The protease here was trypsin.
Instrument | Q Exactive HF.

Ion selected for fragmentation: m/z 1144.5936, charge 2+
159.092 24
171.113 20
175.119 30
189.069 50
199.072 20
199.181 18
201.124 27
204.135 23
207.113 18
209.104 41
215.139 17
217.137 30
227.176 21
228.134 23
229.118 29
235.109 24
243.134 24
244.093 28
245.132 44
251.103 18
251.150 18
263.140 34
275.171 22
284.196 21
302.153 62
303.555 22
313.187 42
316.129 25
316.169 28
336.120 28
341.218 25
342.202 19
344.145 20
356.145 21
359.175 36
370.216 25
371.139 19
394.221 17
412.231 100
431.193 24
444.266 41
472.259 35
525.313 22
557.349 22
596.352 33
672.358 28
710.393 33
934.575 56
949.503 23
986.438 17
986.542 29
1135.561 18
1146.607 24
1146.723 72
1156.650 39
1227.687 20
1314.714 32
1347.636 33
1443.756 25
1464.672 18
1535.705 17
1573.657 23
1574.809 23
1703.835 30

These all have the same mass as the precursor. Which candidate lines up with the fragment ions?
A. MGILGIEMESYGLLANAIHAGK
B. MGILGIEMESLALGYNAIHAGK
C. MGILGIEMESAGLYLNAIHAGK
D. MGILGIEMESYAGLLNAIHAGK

C
b and y ions matched: 14 for A, 14 for B, 16 for C and 14 for D.

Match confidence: 98%
Peaks accounted for:
- 189.069: b2
- 204.135: y2
- 275.171: y3
- 284.196: int. GIL
- 302.153: b3
- 341.218: int. GILG
- 394.221: y4-H2O
- 412.231: y4
- 431.193: int. GIEM
- 444.266: a5
- 472.259: b5
- 525.313: y5
- 596.352: y6
- 710.393: y7
- 986.542: y9
- 1156.650: y11
- 1227.687: y12
- 1314.714: y13
- 1443.756: y14
- 1574.809: y15
- 1703.835: y16